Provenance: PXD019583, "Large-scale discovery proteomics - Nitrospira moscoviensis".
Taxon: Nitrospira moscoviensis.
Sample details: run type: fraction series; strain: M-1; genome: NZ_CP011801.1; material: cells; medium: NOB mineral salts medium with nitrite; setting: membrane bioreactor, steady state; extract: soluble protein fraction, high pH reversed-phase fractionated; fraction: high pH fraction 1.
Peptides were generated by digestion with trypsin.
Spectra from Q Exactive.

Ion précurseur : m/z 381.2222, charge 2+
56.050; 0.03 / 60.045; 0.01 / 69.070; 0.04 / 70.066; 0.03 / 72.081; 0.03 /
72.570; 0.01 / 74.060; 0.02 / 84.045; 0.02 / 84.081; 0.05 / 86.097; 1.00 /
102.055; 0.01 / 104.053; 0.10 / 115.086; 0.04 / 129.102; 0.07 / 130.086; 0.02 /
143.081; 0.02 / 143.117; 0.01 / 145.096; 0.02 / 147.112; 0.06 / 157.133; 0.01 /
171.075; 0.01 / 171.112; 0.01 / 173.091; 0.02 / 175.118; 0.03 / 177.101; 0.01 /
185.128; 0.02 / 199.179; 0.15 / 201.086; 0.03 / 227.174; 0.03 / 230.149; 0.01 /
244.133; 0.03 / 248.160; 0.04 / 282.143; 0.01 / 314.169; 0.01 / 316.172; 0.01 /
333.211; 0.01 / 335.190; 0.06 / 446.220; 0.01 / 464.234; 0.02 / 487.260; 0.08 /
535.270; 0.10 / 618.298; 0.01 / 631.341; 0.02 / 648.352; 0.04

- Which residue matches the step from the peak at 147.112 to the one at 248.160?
  For a gap of 101.048, the match is threonine (T), with residue mass 101.048.

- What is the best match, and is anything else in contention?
  1) ILAESTK - near certain

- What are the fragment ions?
  86.097 → L/I immonium
199.179 → a2+
535.270 → y5+
129.102 → y1-H2O+
335.190 → y3+
147.112 → y1+
84.081 → K-NH3 immonium
248.160 → y2+
648.352 → y6+
227.174 → b2+
201.086 → int. AE
173.091 → int. AE-CO
130.086 → y1-NH3+
464.234 → y4+
74.060 → T immonium
185.128 → int. LA
84.045 → E-H2O immonium
157.133 → int. LA-CO
102.055 → E immonium
446.220 → y4-H2O+
60.045 → S immonium
314.169 → int. LAE
230.149 → y2-H2O+

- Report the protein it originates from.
  Biotin carboxyl carrier protein of acetyl-CoA carboxylase (accB, A0A0K2GC14), residues 166 to 172.

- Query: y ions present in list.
  y1, y2, y3, y4, y5 and y6.

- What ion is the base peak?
  At m/z 86.097: L/I immonium, corresponding to the immonium ion of leucine or isoleucine.

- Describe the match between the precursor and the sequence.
  Calc. m/z 381.2238, error -4.2 ppm.